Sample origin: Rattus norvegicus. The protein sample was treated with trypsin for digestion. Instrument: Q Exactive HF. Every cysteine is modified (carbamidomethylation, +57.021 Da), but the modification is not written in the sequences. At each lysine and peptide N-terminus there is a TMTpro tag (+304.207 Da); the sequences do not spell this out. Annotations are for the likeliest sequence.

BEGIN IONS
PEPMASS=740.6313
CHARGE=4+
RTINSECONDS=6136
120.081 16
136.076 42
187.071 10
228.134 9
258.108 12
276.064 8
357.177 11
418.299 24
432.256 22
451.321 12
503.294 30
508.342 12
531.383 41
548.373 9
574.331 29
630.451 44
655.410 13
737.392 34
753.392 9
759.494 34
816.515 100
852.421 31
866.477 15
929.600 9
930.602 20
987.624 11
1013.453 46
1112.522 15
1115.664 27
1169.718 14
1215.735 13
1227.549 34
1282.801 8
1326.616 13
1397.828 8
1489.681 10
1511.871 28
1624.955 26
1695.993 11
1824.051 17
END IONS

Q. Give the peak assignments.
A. 432.256 y4 | 503.294 y5 | 574.331 y6 | 737.392 y7 | 852.421 y8 | 418.299 b1 | 531.383 b2 | 630.451 b3 | 759.494 b4 | 816.515 b5 | 929.600 b6 | 1115.664 b8 | 187.071 internal-EG | 228.134 internal-VQ | 258.108 internal-QE | 276.064 internal-CD | 357.177 internal-EVQ | 136.076 imm. Y

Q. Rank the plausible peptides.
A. ILVEGIGEVQEYVDVCDYAAGLSR (0.99)

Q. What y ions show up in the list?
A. y4, y5, y6, y7 and y8.

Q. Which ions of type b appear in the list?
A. b1, b2, b3, b4, b5, b6 and b8.